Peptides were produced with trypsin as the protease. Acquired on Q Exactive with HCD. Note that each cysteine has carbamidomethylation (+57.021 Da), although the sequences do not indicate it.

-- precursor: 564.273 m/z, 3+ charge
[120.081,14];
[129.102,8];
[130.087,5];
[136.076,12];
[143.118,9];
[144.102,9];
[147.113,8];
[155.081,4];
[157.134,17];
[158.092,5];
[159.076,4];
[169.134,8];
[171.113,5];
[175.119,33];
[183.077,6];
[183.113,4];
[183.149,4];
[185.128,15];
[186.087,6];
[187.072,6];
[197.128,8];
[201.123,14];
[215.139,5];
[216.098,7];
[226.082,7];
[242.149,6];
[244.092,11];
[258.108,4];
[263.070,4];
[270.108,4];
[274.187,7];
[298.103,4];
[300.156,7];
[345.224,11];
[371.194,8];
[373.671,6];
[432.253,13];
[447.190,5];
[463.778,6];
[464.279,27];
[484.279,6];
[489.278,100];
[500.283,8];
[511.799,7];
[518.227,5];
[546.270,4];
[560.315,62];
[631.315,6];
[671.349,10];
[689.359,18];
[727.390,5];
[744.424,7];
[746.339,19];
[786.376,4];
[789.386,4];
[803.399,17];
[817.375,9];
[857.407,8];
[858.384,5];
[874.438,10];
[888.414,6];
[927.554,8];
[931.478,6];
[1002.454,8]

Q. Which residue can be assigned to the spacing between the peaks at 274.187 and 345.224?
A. Measured gap 71.037 versus residue mass 71.037: a match to alanine (A).

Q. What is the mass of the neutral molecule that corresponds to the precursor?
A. 1689.797 Da, obtained as 3 × (m/z − 1.00728).

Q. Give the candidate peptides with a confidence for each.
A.
1. LAGELM(+15.99)DAANEAGSAVR, probability 0.99

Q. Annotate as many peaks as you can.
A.
175.12	y1 +R
274.19	y2 +V
345.22	y3 +A
432.25	y4 +S
489.28	y5 +G
560.32	y6 +A
689.36	y7 +E
803.40	y8 +N
874.44	y9 +A
185.13	b2 +LA
242.15	b3 +G
371.19	b4 +E
484.28	b5 +L
631.32	b6 +M(+15.99)
746.34	b7 +D
817.38	b8 +A
888.41	b9 +A
1002.45	b10 +N
158.09	y1-NH3
671.35	y7-H2O
786.38	y8-NH3
857.41	y9-NH3
157.13	a2
789.39	a8
143.12	internal-AV-CO
159.08	internal-SA
171.11	internal-AV
186.09	internal-AN
187.07	internal-GE
216.10	internal-AGS
226.08	internal-NE-H2O
244.09	internal-NE
258.11	internal-AGE
263.07	internal-M(+15.99)D
300.16	internal-GEL
447.19	internal-GELM(+15.99)

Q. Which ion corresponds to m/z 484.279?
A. m/z 484.279 is identified as b5, representing the first 5 residues (LAGEL), charge 1+.

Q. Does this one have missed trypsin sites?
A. The peptide contains none.